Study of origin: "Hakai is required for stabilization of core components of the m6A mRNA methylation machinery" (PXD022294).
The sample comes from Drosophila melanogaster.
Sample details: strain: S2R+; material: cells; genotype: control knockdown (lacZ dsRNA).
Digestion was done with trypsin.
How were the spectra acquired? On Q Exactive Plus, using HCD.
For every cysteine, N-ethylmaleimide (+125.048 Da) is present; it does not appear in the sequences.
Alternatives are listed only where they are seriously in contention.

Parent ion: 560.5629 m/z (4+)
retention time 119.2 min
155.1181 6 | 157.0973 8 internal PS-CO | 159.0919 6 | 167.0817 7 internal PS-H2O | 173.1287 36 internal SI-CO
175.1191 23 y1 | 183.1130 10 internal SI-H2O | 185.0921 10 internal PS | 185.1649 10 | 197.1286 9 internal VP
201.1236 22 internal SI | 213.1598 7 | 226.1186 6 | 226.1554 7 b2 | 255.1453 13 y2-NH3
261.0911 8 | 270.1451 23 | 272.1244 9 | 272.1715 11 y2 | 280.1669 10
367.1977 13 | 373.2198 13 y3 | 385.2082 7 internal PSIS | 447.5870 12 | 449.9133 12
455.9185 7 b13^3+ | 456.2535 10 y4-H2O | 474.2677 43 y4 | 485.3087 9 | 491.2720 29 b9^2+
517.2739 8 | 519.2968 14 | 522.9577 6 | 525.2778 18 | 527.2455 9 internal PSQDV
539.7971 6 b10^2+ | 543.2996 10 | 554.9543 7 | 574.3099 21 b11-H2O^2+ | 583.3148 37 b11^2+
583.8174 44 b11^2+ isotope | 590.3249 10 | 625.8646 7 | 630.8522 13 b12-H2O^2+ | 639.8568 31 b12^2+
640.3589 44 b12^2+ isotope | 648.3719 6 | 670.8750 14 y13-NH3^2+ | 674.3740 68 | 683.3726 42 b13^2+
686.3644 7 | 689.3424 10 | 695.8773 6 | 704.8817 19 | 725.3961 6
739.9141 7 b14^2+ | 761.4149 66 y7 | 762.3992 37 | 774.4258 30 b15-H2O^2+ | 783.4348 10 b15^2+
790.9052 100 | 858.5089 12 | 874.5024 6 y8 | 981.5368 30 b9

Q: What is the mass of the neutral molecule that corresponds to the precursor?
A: The expression (m/z − 1.00728) × 4 evaluates to 2238.222 Da.

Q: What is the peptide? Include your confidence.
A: KPTKPSQDVPSISLSISTTPR, 99%

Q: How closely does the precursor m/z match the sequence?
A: Theoretical m/z = 560.5628, thus error = +0.2 ppm.

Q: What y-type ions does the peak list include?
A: y1, y2, y3, y4, y7 and y8.

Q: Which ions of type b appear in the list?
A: b2, b9, b10, b11, b12, b13, b14 and b15.